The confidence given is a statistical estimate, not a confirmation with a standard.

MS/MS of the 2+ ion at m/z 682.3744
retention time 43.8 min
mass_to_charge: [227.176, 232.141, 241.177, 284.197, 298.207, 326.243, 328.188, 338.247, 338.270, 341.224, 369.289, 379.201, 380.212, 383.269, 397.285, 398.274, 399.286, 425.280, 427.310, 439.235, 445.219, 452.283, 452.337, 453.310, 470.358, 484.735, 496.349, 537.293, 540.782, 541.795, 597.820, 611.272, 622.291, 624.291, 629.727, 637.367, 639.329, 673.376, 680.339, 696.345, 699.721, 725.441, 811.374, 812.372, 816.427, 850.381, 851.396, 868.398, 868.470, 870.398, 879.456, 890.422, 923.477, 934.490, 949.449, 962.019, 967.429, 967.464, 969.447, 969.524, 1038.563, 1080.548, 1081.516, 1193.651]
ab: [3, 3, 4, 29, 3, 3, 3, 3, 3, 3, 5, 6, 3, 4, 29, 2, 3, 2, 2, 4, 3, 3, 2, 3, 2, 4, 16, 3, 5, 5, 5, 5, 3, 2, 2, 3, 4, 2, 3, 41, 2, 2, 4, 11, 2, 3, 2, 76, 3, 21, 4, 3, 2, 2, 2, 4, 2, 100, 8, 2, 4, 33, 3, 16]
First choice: AVLLVGDGPYFGR
Confidence: near certain
Mods: none
Molecular formula: C64H98N16O17
Calculated mass: 1362.7296 Da
Share of listed intensity explained: 67%
Backbone bonds with an ion: 7 of 12
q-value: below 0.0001
Species: Caulobacter vibrioides
Precursor neutral mass: 1362.734 Da
Order taken from the database: A1-L3, P9-F11, G12-R13
Peak annotations: 227.176 = internal LL; 232.141 = y2; 284.197 = b3; 326.243 = internal VLL; 369.289 = a4; 383.269 = internal LLVG; 397.285 = b4; 496.349 = b5; 540.782 = y10++; 622.291 = y5-NH3; 639.329 = y5; 673.376 = p-H2O++; 696.345 = y6; 811.374 = y7; 850.381 = y8-H2O; 868.398 = y8; 949.449 = y9-H2O; 967.464 = y9; 1080.548 = y10

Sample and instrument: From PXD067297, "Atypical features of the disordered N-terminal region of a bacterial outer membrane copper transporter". Sample from Caulobacter vibrioides NA1000. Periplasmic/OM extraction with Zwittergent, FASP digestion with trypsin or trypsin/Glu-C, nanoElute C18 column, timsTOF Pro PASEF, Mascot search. Recorded for this sample: strain: NA1000; medium: PYE. Protease used: trypsin. Instrument: timsTOF Pro.